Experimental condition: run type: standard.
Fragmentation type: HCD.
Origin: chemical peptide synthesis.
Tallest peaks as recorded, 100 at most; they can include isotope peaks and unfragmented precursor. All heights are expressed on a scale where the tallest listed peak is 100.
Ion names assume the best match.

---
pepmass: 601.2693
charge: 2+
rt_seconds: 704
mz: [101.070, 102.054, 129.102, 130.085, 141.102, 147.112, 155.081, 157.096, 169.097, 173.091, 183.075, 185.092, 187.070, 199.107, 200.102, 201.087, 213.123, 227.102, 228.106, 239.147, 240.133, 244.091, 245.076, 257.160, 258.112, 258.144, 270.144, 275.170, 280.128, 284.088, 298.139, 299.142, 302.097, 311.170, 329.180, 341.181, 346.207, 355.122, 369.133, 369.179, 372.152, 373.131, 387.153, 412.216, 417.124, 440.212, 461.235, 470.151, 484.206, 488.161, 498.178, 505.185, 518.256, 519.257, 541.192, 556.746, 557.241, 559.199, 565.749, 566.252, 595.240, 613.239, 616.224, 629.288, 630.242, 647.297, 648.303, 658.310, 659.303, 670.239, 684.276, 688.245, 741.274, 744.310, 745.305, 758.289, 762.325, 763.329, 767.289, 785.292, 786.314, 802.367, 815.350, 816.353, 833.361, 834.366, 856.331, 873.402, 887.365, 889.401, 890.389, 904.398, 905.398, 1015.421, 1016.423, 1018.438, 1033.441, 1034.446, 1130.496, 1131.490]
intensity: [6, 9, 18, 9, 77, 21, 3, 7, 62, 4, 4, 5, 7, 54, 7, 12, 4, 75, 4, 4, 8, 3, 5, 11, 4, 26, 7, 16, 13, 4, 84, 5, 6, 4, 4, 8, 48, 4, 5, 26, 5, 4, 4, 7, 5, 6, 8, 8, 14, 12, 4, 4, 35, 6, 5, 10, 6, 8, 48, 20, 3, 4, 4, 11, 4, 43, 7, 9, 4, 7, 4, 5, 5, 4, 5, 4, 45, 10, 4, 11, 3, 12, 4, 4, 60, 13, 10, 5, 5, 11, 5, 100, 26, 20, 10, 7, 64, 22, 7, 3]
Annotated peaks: 147.112 -> y1 +K, 275.170 -> y2 +Q, 346.207 -> y3 +A, 461.235 -> y4 +D, 518.256 -> y5 +G, 647.297 -> y6 +E, 762.325 -> y7 +D, 833.361 -> y8 +A, 904.398 -> y9 +A, 1033.441 -> y10 +E, 1130.496 -> y11 +P, 565.749 -> y11^2+, 169.097 -> b2 +AP, 298.139 -> b3 +E, 369.179 -> b4 +A, 440.212 -> b5 +A, 684.276 -> b7 +DE, 856.331 -> b9 +GD, 129.102 -> y1-18, 130.085 -> y1-17, 257.160 -> y2-18, 258.144 -> y2-17, 329.180 -> y3-17, 629.288 -> y6-18, 744.310 -> y7-18, 815.350 -> y8-18, 887.365 -> y9-17, 1015.421 -> y10-18, 556.746 -> y11-18^2+, 280.128 -> b3-18, 141.102 -> a2, 270.144 -> a3, 341.181 -> a4, 412.216 -> a5, 173.091 -> int(EA-28), 183.075 -> int(EA-18), 187.070 -> int(AD), 199.107 -> int(PE-28), 200.102 -> int(AQ), 201.087 -> int(EA), 227.102 -> int(PE), 244.091 -> int(GDA), 245.076 -> int(DE), 284.088 -> int(DEG-18), 302.097 -> int(DEG), 372.152 -> int(GDAQ), 373.131 -> int(ADEG), 387.153 -> int(EAAD), 417.124 -> int(DEGD), 484.206 -> int(PEAAD), 101.070 -> immonium Q, 102.054 -> immonium E, 228.106 -> int(PE) iso1, 299.142 -> b3 iso1, 519.257 -> y5 iso1, 566.252 -> y11^2+ iso1, 648.303 -> y6 iso1, 763.329 -> y7 iso1, 816.353 -> y8-18 iso1, 834.366 -> y8 iso1, 905.398 -> y9 iso1, 1016.423 -> y10-18 iso1, 1034.446 -> y10 iso1, 1131.490 -> y11 iso1
Assignment: APEAADEGDAQK
Estimated confidence: very strong, 99%
Modifications: none | Elemental formula: C48H76N14O22 | Theoretical neutral mass: 1200.5259 Da | Bond coverage: 11 of 11 | Neutral mass: 1200.524 Da